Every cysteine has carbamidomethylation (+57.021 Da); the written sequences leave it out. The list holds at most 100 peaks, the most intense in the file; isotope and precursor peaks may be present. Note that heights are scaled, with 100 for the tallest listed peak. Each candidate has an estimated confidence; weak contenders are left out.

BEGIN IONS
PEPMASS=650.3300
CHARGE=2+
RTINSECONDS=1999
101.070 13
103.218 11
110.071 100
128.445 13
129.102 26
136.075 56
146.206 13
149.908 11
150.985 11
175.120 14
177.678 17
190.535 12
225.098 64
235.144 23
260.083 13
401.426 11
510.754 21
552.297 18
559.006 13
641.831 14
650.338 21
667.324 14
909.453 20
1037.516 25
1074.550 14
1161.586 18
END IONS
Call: YVQNKDVFMR (high, 99%)
Modifications: none; Formula: C58H90N16O16S; Error: +1.0 ppm; Share of listed intensity explained: 35%; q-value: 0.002; From protein: Cullin-5 (CUL5, Q93034); Organism: Homo sapiens; Precursor neutral mass: 1298.645 Da
What each peak is:
175.120: y(1)
552.297: y(4)
667.324: y(5)
909.453: y(7)
1037.516: y(8)
510.754: y(8)-NH3^2
235.144: a(2)
101.070: immonium Q
136.075: immonium Y

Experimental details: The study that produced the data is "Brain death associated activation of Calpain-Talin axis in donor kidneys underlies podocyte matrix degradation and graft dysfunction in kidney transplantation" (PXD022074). Source species: Homo sapiens. Recorded for this sample: run type: fraction series; material: kidney cortex biopsy, pooled; fraction: gel slice 09. Digestion was done with trypsin. Instrument used: Q Exactive HF.